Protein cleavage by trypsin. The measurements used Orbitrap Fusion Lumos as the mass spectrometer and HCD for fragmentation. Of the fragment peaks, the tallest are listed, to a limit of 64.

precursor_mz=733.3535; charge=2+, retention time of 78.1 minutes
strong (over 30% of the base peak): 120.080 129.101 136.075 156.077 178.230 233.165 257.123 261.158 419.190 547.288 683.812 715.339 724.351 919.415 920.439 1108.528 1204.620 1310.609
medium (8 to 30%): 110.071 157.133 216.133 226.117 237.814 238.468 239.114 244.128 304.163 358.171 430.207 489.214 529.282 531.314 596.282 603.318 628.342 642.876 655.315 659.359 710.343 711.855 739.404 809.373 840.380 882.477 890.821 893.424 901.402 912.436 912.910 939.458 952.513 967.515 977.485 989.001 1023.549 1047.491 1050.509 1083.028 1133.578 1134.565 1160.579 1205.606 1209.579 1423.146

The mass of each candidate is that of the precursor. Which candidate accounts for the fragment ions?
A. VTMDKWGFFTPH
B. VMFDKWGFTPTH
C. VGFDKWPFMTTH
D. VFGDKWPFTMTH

VGFDKWPFMTTH, listed as C.

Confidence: probable, 95%
Peak annotations: imm(H) (110.07), imm(F) (120.08), a2 (129.10), y1 (156.08), internal DK-28 (216.13), y2-18 (239.11), internal DK (244.13), y2 (257.12), b3 (304.16), y3 (358.17), b4 (419.19), internal DKW (430.21), y4 (489.21), b5-18 (529.28), b5 (547.29), b10-18(2+) (596.28), y10(2+) (655.32), y11(2+) (683.81), prec-18(2+) (724.35), y7-18 (901.40), y7 (919.42), b8 (977.49), y8 (1047.49), b9 (1108.53), b10 (1209.58), b11 (1310.61)